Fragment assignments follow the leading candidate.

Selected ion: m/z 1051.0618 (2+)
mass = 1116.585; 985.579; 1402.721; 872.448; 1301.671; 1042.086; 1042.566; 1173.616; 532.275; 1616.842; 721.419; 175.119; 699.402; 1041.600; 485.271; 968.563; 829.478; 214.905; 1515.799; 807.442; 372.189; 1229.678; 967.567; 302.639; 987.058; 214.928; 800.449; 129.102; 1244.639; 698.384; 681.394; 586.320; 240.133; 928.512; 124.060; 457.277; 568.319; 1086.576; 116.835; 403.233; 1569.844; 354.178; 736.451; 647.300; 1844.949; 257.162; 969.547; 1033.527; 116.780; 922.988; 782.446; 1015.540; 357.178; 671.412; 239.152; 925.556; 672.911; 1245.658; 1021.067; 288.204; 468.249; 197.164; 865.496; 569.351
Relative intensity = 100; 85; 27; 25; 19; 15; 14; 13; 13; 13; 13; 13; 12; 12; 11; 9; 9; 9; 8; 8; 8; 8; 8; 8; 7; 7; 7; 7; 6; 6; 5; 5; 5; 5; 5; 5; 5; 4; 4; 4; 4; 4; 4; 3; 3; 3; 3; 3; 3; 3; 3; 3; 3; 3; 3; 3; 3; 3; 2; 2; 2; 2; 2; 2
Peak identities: 175.119 (y1 +R), 403.233 (y3 +VE), 532.275 (y4 +E), 647.300 (y5 +D), 872.448 (y7 +PK), 1086.576 (y9 +TL), 1173.616 (y10 +S), 1244.639 (y11 +A), 1301.671 (y12 +G), 1402.721 (y13 +T), 1515.799 (y14 +I), 1616.842 (y15 +T), 1844.949 (y17 +DI), 922.988 (y17(2+)), 257.162 (b2 +KQ), 372.189 (b3 +D), 485.271 (b4 +I), 586.320 (b5 +T), 699.402 (b6 +I), 800.449 (b7 +T), 928.512 (b9 +GA), 1015.540 (b10 +S), 1116.585 (b11 +T), 1229.678 (b12 +L), 1569.844 (b15 +PKD), 239.152 (b2-18), 240.133 (b2-17), 354.178 (b3-18), 468.249 (b4-17), 568.319 (b5-18), 681.394 (b6-18), 782.446 (b7-18), 457.277 (a4), 671.412 (a6), 1042.566 (parent-17(2+)), 357.178 (int. QDI)
ID: KQDITITGASTLPKDEVER (very strong)
Monoisotopic mass: 2100.1063 Da | Explained intensity: 60% | Cleavages seen: 15 of 18 | Source protein: Uncharacterized protein (LOC100842588, I1ITD0) | Residues: 539-557 | Neutral mass: 2100.109 Da | Order not shown by the fragments: K1-Q2, P13-K14, V17-E18

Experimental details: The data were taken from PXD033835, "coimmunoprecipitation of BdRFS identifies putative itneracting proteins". Species: Brachypodium distachyon. Sample details: material: leaf; health: healthy; extract: co-immunoprecipitation eluate, in-gel trypsin digest. Enzymatic digestion was performed using trypsin. The instrument was Q Exactive HF, and the fragmentation method was HCD.